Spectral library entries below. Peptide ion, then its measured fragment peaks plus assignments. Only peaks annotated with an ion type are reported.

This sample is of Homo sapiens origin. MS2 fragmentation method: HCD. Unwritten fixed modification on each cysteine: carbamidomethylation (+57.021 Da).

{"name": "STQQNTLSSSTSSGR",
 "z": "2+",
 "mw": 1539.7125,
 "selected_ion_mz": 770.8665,
 "peaks": [[257.1232,16,"int(QQ)"],[299.1352,9,"b3-H2O+"],[406.2052,12,"y4+"],[445.2017,8,"b4+"],[507.2498,12,"y5+"],[594.2857,15,"y6+"],[604.2836,9,"y12-NH3++"],[667.8164,15,"y13-H2O++"],[681.3168,35,"y7+"],[761.8656,10,"precursor-H2O++"],[762.3635,12,"precursor-NH3++"],[768.3470,100,"y8+"],[881.4300,50,"y9+"],[982.4764,33,"y10+"],[1079.5039,12,"y11-NH3+"],[1096.5227,57,"y11+"],[1206.5591,8,"y12-H2O+"],[1207.5638,11,"y12-NH3+"],[1224.5839,32,"y12+"]]}
Match confidence: almost certain